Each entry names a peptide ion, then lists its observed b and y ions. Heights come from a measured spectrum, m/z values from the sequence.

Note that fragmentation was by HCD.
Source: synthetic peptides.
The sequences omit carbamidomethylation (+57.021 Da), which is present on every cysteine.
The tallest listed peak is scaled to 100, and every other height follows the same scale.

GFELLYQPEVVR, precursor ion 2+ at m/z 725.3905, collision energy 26
- {1275.662, 1} b11
- {1245.684, 3} y10
- {1176.594, 1} b10
- {1116.641, 14} y9
- {1003.557, 39} y8
- {948.483, 1} b8
- {890.473, 100} y7
- {851.430, 3} b7
- {727.410, 37} y6
- {723.371, 7} b6
- {623.346, 1} y10²⁺
- {599.351, 61} y5
- {560.308, 17} b5
- {558.824, 2} y9²⁺
- {502.298, 1} y4
- {447.224, 30} b4
- {445.740, 1} y7²⁺
- {373.256, 2} y3
- {364.208, 1} y6²⁺
- {334.140, 36} b3
- {274.187, 4} y2
- {205.097, 20} b2
- {175.119, 4} y1

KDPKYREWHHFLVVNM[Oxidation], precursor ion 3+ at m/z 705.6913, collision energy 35
- {1240.622, 6} b9
- {975.510, 4} b15²⁺
- {936.472, 3} y14²⁺
- {918.489, 7} b14²⁺
- {875.444, 2} y7
- {868.955, 24} b13²⁺
- {819.420, 39} b12²⁺
- {788.441, 2} b6
- {762.878, 42} b11²⁺
- {742.367, 2} y11²⁺
- {689.344, 40} b10²⁺
- {620.815, 16} b9²⁺
- {478.233, 2} y4
- {379.165, 8} y3
- {341.182, 2} b3
- {280.096, 67} y2
- {244.129, 31} b2
- {166.053, 100} y1

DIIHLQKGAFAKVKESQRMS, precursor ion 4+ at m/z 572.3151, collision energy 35
- {1092.583, 3} y9
- {964.488, 14} y8
- {904.496, 28} y16²⁺
- {865.420, 30} y7
- {847.954, 16} y15²⁺
- {783.925, 25} y14²⁺
- {737.325, 47} y6
- {727.737, 5} b19³⁺
- {719.877, 64} y13²⁺
- {691.366, 19} y12²⁺
- {686.714, 100} y18³⁺
- {661.883, 7} b12²⁺
- {655.848, 26} y11²⁺
- {649.019, 100} y17³⁺
- {608.282, 34} y5
- {603.333, 35} y16³⁺
- {592.345, 20} b5
- {582.314, 28} y10²⁺
- {565.638, 5} y15³⁺
- {546.795, 18} y9²⁺
- {522.952, 13} y14³⁺
- {521.250, 7} y4
- {517.312, 9} b14³⁺
- {488.782, 5} b9²⁺
- {482.748, 22} y8²⁺
- {480.254, 19} y13³⁺
- {479.261, 27} b4
- {461.247, 8} y12³⁺
- {453.264, 9} b8²⁺
- {437.568, 7} y11³⁺
- {433.213, 25} y7²⁺
- {393.191, 5} y3
- {342.202, 15} b3
- {261.129, 4} y4²⁺
- {240.134, 31} b4²⁺
- {237.090, 3} y2
- {229.118, 92} b2
- {106.050, 61} y1

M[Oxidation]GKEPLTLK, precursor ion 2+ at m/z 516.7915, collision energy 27
- {886.470, 48} b8
- {885.540, 25} y8
- {828.519, 21} y7
- {773.386, 53} b7
- {700.424, 76} y6
- {672.339, 24} b6
- {571.381, 100} y5
- {559.254, 3} b5
- {474.329, 4} y4
- {462.202, 55} b4
- {443.739, 7} b8²⁺
- {443.274, 15} y8²⁺
- {414.763, 34} y7²⁺
- {387.197, 18} b7²⁺
- {361.245, 34} y3
- {350.716, 4} y6²⁺
- {333.159, 23} b3
- {260.197, 59} y2
- {205.064, 22} b2
- {147.113, 96} y1

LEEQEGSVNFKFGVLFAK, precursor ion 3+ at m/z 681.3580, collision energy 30
- {1413.789, 10} y13
- {1170.667, 17} y10
- {1056.624, 9} y9
- {964.991, 29} y17²⁺
- {909.556, 16} y8
- {900.470, 87} y16²⁺
- {835.949, 39} y15²⁺
- {781.461, 35} y7
- {771.919, 59} y14²⁺
- {707.398, 78} y13²⁺
- {678.887, 15} y12²⁺
- {635.371, 24} y11²⁺
- {634.392, 21} y6
- {585.837, 17} y10²⁺
- {500.235, 7} b4
- {478.302, 17} y4
- {372.177, 20} b3
- {365.218, 24} y3
- {243.134, 100} b2
- {218.150, 24} y2
- {183.113, 5} y3²⁺
- {147.113, 49} y1

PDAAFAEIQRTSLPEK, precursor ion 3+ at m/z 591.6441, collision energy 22
- {838.436, 74} y15²⁺
- {813.910, 6} b15²⁺
- {780.923, 100} y14²⁺
- {745.404, 45} y13²⁺
- {709.886, 77} y12²⁺
- {702.309, 5} b7
- {700.862, 8} b13²⁺
- {644.320, 5} b12²⁺
- {636.351, 45} y11²⁺
- {600.833, 15} y10²⁺
- {573.267, 8} b6
- {550.280, 3} b10²⁺
- {536.311, 16} y9²⁺
- {502.230, 13} b5
- {479.769, 2} y8²⁺
- {415.740, 2} y7²⁺
- {373.208, 24} y3
- {355.161, 33} b4
- {284.124, 48} b3
- {213.087, 71} b2
- {187.108, 2} y3²⁺
- {147.113, 15} y1

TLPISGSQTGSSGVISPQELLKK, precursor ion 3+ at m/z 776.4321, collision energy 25
- {1272.643, 2} b14
- {1211.736, 3} y11
- {1057.079, 100} y21²⁺
- {1055.646, 13} y9
- {1008.552, 15} y20²⁺
- {952.010, 82} y19²⁺
- {942.562, 18} y8
- {908.494, 19} y18²⁺
- {879.983, 6} y17²⁺
- {855.530, 14} y7
- {836.467, 5} y16²⁺
- {772.438, 6} y15²⁺
- {606.372, 3} y11²⁺
- {528.327, 6} y9²⁺
- {512.308, 2} b5
- {471.785, 13} y8²⁺
- {428.269, 5} y7²⁺
- {425.276, 2} b4
- {312.192, 7} b3
- {275.208, 3} y2
- {215.139, 31} b2
- {147.113, 6} y1

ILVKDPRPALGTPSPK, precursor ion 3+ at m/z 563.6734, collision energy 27
- {1120.647, 1} y11
- {867.493, 1} y9
- {788.464, 1} y15²⁺
- {731.922, 6} y14²⁺
- {723.427, 1} b14²⁺
- {682.388, 2} y13²⁺
- {631.385, 1} b12²⁺
- {618.341, 1} y12²⁺
- {586.320, 1} y6
- {569.366, 32} b5
- {560.827, 100} y11²⁺
- {552.350, 1} b10²⁺
- {529.298, 1} y5
- {512.301, 1} y10²⁺
- {454.339, 1} b4
- {434.250, 1} y9²⁺
- {428.250, 1} y4
- {411.763, 1} b7²⁺
- {331.198, 1} y3
- {326.244, 1} b3
- {244.166, 3} y2
- {227.175, 4} b2
- {147.113, 1} y1